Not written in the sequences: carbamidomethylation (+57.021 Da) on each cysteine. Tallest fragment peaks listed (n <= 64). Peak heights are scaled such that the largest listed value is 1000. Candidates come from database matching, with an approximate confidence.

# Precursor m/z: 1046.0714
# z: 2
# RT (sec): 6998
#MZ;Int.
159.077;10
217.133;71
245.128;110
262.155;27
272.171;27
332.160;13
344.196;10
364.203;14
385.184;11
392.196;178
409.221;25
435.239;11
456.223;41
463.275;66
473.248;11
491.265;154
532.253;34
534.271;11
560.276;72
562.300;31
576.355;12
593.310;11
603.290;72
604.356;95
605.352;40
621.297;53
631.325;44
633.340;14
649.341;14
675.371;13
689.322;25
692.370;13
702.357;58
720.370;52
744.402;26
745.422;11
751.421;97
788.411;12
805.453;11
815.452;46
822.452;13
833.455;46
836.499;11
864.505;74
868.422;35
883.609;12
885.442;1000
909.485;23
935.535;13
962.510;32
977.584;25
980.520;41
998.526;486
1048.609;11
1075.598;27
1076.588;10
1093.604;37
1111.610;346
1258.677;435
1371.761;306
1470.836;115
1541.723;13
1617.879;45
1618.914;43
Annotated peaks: 272.171 [y2 +PR], 473.248 [y4 +NS], 560.276 [y5 +S], 689.322 [y6 +E], 885.442 [y8 +PV], 998.526 [y9 +I], 1111.610 [y10 +L], 1258.677 [y11 +F], 1371.761 [y12 +L], 1470.836 [y13 +V], 1617.879 [y14 +F], 159.077 [b2 +SA], 621.297 [b6], 720.370 [b7 +V], 833.455 [b8 +L], 980.520 [b9 +F], 1093.604 [b10 +L], 868.422 [y8-NH3], 456.223 [b5-H2O], 603.290 [b6-H2O], 702.357 [b7-H2O], 815.452 [b8-H2O], 962.510 [b9-H2O], 1075.598 [b10-H2O], 593.310 [a6], 217.133 [internal-PF-CO], 245.128 [internal-PF], 392.196 [internal-PFF], 491.265 [internal-PFFV], 751.421 [internal-PFFVLF]
Rank 1: SAAPFFVLFLIPVESNSPR [secure]
Mass error: +3.9 ppm; Matched intensity: 83%; Cleavages seen: 12 of 18; From protein: Zinc transporter SLC39A7 (SLC39A7, Q92504); Location: 146-164; Organism: Homo sapiens; Order not fixed by the main ion series: S1-A2, A3-F5, P12-V13, N16-S17, P18-R19

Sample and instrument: The material is from Homo sapiens. Acquired with HCD fragmentation.